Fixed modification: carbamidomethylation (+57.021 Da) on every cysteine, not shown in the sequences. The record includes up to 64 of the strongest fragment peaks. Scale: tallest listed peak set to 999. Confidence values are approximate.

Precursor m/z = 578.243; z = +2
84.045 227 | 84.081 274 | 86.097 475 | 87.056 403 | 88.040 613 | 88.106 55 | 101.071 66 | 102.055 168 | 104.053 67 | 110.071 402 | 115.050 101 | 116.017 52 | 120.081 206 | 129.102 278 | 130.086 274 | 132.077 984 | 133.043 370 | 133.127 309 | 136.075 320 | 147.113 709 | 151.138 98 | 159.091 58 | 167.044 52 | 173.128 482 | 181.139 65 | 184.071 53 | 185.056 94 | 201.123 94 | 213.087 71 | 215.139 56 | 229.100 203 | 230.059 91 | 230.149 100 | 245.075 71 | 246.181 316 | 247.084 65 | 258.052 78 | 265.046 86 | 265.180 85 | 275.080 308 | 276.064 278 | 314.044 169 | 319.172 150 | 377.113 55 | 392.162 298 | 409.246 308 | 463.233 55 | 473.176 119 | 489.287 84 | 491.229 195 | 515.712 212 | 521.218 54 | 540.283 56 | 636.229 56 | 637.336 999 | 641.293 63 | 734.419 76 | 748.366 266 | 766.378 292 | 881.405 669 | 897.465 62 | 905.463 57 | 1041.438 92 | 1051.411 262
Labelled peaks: 147.113 = y1 +K, 246.181 = y2 +V, 409.246 = y3 +Y, 540.283 = y4 +M, 637.336 = y5 +P, 319.172 = y5++, 766.378 = y6 +E, 881.405 = y7 +D, 1041.438 = y8 +C, 521.218 = y8++, 275.080 = b2 +NC, 129.102 = y1-H2O, 130.086 = y1-NH3, 748.366 = y6-H2O, 258.052 = b2-NH3, 87.056 = a1, 247.084 = a2, 392.162 = internal PMY, 491.229 = internal PMYV, 84.045 = imm. E-H2O, 84.081 = imm. K-NH3, 88.040 = imm. D, 102.055 = imm. E, 104.053 = imm. M, 133.043 = imm. C(cam), 136.075 = imm. Y
Best candidate: NCDEPMYVK (firm)
Mods: only the fixed ones
Formula: C48H74N12O17S2
Bond coverage: 8 of 8
Protein's organism: Homo sapiens
Observed mass: 1154.471 Da

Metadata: Derived from Homo sapiens. The sample: strain: HCA2-hTert; material: primary fibroblasts; genotype: wild type; treatment: heavy SILAC labeling (13C6 Arg, 13C6 Lys); time: 4 days of labeling; medium: SILAC MEM with 15% dialyzed FBS; setting: confluent quiescent culture; fraction: 2. The technique used to fragment the peptides was HCD.